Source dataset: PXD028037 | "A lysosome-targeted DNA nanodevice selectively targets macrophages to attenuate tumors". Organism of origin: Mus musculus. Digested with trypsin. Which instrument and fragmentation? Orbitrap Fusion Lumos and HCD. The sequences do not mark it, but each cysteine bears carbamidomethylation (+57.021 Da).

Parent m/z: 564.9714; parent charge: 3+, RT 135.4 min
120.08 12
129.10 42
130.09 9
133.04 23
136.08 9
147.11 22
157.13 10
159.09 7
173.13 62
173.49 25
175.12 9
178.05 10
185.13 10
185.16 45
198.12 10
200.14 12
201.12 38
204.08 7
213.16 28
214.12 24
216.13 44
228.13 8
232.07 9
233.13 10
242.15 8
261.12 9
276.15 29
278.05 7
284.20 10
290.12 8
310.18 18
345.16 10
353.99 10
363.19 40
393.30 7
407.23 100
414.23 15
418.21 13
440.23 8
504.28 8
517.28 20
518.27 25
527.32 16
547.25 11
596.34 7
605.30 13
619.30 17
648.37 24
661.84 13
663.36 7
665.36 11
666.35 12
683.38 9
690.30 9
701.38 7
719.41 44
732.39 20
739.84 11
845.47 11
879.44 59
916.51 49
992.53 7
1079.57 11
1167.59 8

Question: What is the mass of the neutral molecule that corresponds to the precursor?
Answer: The expression (m/z − 1.00728) × 3 evaluates to 1691.892 Da.

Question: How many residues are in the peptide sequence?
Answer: Residues: 15.

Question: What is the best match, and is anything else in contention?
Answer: TVVNISSLCALQPYK 0.99

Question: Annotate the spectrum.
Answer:
129.10 → y1-H2O
130.09 → y1-NH3
133.04 → imm C(cam)
136.08 → imm Y
147.11 → y1
157.13 → internal AL-CO
173.13 → a2
185.13 → internal AL
200.14 → internal NI-CO
201.12 → b2
204.08 → internal CA-CO
214.12 → internal VN
228.13 → internal NI
232.07 → internal CA
233.13 → internal PY-CO
242.15 → internal LQ
261.12 → internal PY
310.18 → y2
345.16 → internal LCA
407.23 → y3
414.23 → b4
440.23 → y7^2
517.28 → y4-H2O
518.27 → y4-NH3
527.32 → b5
596.34 → b6-H2O
648.37 → y5
683.38 → b7-H2O
701.38 → b7
719.41 → y6
879.44 → y7
992.53 → y8
1079.57 → y9
Further peaks fit a co-eluting peptide: LVALLDTLDR (2+), giving y1 175.12, b2 213.16, b3 284.20, y4 504.28, y5 619.30, y6 732.39, y8 916.51